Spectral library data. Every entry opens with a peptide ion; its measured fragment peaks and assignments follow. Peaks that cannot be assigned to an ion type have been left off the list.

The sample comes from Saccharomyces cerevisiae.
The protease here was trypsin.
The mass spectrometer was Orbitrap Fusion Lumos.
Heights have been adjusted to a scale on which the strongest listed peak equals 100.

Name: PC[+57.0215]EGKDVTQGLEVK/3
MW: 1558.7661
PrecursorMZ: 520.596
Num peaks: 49
129.103 54 y1-H2O
130.087 34 y1-NH3
143.118 8 int GL-CO
147.113 57 y1
171.113 9 int GL
186.124 9 int GK
228.171 10 y2-H2O
230.096 40 a2
230.114 13 int TQ
246.182 100 y2
258.091 50 b2
262.086 10 int C[+57.0215]E-CO
290.081 15 int C[+57.0215]E
300.156 16 int GLE
335.137 17 b6-H2O²⁺
344.143 40 b6²⁺
347.102 10 int C[+57.0215]EG
357.214 18 y3-H2O
375.225 19 y3
387.134 23 b3
393.677 23 b7²⁺
400.220 9 int GKDV
428.215 9 int QGLE
435.196 14 b8-H2O²⁺
444.156 12 b4
488.309 11 y4
514.594 16 precursor-H2O³⁺
514.926 22 precursor-NH3³⁺
536.742 13 b10²⁺
545.331 100 y5
572.252 18 b5
587.329 18 y11²⁺
593.285 10 b11²⁺
642.846 22 y12-H2O²⁺
649.298 9 b12-NH3²⁺
651.851 22 y12²⁺
655.380 13 y6-H2O
656.364 39 y6-NH3
657.806 18 b12²⁺
669.269 19 b6-H2O
673.390 47 y6
687.279 29 b6
722.862 9 y13-H2O²⁺
723.357 18 y13-NH3²⁺
731.867 74 y13²⁺
774.438 78 y7
786.348 13 b7
873.508 15 y8
988.535 22 y9
Match confidence: 99%

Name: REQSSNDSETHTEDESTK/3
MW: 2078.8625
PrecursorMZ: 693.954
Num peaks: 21
129.102 22 y1-H2O
130.086 17 y1-NH3
147.113 40 y1
248.160 38 y2
335.192 43 y3
404.141 12 int SSND
446.224 12 y4-H2O
464.235 63 y4
473.709 16 y8²⁺
524.234 27 y9²⁺
579.261 34 y5
708.306 36 y6
790.318 10 y14²⁺
809.352 100 y7
928.400 15 y8-H2O
946.411 68 y8
967.392 10 b17²⁺
967.891 16 b17²⁺+i
1029.447 11 y9-H2O
1047.459 66 y9
1176.502 19 y10
Match confidence: 90%

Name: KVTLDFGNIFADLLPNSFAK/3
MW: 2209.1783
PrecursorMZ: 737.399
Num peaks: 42
120.081 22 imm. F
129.102 4 y1-H2O
191.118 2 int FA-CO
201.123 5 y2-NH3
212.103 3 int PN
219.113 2 int FA
229.118 2 int LD
299.135 3 int PNS
300.155 2 int ADL
332.177 5 y6²⁺
334.140 9 int FAD
365.218 2 y3
438.235 2 b8²⁺
442.303 2 b4
446.204 2 int PNSF
447.226 2 int IFAD
452.250 5 y4
494.777 4 b9²⁺
517.241 4 int PNSFA
557.330 6 b5
566.293 3 y5
568.311 2 b10²⁺
645.337 2 y6-H2O
646.321 2 y6-NH3
661.344 3 b12²⁺
663.346 100 y6
704.398 4 b6
776.431 26 y7
858.437 5 b8-NH3
875.462 34 b8
889.516 10 y8
960.553 4 a9
970.533 2 b9-H2O
971.524 3 b9-NH3
988.547 40 b9
1004.542 22 y9
1075.579 21 y10
1135.615 5 b10
1206.650 2 b11
1222.652 8 y11
1321.680 16 b12
1434.765 3 b13
Match confidence: 99%

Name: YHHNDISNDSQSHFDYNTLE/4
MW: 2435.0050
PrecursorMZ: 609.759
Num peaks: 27
110.071 17 imm. H
130.050 28 y1-H2O
136.076 54 imm. Y
148.060 100 y1
201.123 14 int IS
261.144 31 y2
301.129 62 b2
334.132 41 b5²⁺
367.135 10 int HND
390.674 18 b6²⁺
425.185 10 b7-H2O²⁺
434.190 17 b7²⁺
438.188 20 b3
548.725 21 b9²⁺
599.913 21 b15³⁺
639.260 11 a5
667.259 55 b5
780.342 36 b6
849.360 15 b7-H2O
890.359 11 b15-H2O²⁺
899.364 99 b15²⁺
972.384 14 b16-NH3²⁺
980.898 55 b16²⁺
981.398 91 b16²⁺+i
1029.406 19 b17-NH3²⁺
1037.918 66 b17²⁺
1096.441 15 b9
Match confidence: 99%

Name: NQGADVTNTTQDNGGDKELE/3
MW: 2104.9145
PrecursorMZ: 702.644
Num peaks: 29
130.049 23 y1-H2O
148.060 100 y1
198.087 27 int TN-H2O
216.097 25 int TN
226.082 67 b2-NH3
243.109 95 b2
244.092 27 int QD
261.144 41 y2
283.103 18 b3-NH3
300.130 33 b3
371.167 13 b4
486.194 26 b5
518.280 14 y4
568.237 23 b6-NH3
585.261 32 b6
668.300 20 b7-H2O
669.280 13 b7-NH3
686.314 22 b7
690.330 18 y6
747.355 41 y7
783.331 14 b8-NH3
861.394 36 y8
883.384 22 b9-H2O
959.402 24 y9-NH3
976.422 63 y9
1086.467 20 y10-H2O
1087.450 50 y10-NH3
1104.483 21 y10
1205.530 29 y11
Match confidence: 99%